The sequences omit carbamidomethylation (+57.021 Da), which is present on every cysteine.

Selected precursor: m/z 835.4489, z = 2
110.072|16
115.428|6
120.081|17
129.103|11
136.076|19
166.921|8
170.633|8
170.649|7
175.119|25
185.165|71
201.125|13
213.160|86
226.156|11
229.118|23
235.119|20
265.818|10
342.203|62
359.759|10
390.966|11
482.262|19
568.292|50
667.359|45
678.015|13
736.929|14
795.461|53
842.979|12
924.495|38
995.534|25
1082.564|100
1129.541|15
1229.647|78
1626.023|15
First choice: LVEVFSAEKVYMVR
Estimated probability: 0.90
PTMs: none
Molecular formula: C77H124N18O21S
Theoretical neutral mass: 1668.8909 Da
Precursor mass error: -4.6 ppm
Share of listed intensity explained: 77%
Backbone bonds with an ion: 10 of 13
From protein: Calpain-6 (CAPN6, Q9Y6Q1)
Location: 268-281
Fragment matches:
175.119 y1
568.292 y4
667.359 y5
795.461 y6
924.495 y7
995.534 y8
1082.564 y9
1229.647 y10
213.160 b2
342.203 b3
185.165 a2
201.125 internal-VE-CO
229.118 internal-VE
120.081 F immonium
136.076 Y immonium

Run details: The sample originates from Homo sapiens. Digestion was done with trypsin. Peptide fragmentation: HCD.